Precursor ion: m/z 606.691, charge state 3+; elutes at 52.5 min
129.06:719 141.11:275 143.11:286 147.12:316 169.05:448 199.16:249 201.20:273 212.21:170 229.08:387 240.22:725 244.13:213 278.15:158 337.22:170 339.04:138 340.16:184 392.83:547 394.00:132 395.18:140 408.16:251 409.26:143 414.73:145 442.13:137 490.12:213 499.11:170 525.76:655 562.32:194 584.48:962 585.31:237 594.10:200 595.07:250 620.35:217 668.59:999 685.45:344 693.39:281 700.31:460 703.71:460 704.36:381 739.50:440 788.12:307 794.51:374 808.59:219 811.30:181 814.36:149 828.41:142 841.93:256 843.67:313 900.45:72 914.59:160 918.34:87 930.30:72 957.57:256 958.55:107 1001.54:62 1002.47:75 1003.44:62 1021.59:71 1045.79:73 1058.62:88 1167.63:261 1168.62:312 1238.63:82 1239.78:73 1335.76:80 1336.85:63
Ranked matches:
#1 AATPAAPAPIEKPIVLMK | near certain, 99%
Chemical formula: C84H144N20O22S; Intensity explained: 45%; Bonds covered: 12 of 17; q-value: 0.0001; Measured neutral mass: 1817.051 Da; Order not shown by the fragments: P9-I10, P13-L16
Fragment ions: y1-H2O at 129.06, b2 at 143.11, y1 at 147.12, b3 at 244.13, y2 at 278.15, y7^2 at 414.73, y15^3 at 525.76, b7-H2O at 562.32, y10^2 at 584.48, y11^2 at 620.35, y12^2 at 668.59, y6 at 700.31, y13^2 at 703.71, y14^2 at 739.50, y15^2 at 788.12, y8 at 957.57, y8 M+1 at 958.55, y10 at 1167.63, y11 at 1238.63, y11 M+1 at 1239.78, y12 at 1335.76, y12 M+1 at 1336.85

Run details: In terms of species, the sample is from Xenopus laevis. Sample conditions: material: egg extract; extract: biotinylated H3.3 N-terminal tail peptide pull-down, streptavidin beads. Cleavage enzyme: trypsin. The instrument in this experiment was Orbitrap Fusion; ions were fragmented by HCD. Fragment masses are of low resolution, good to about 0.5 m/z.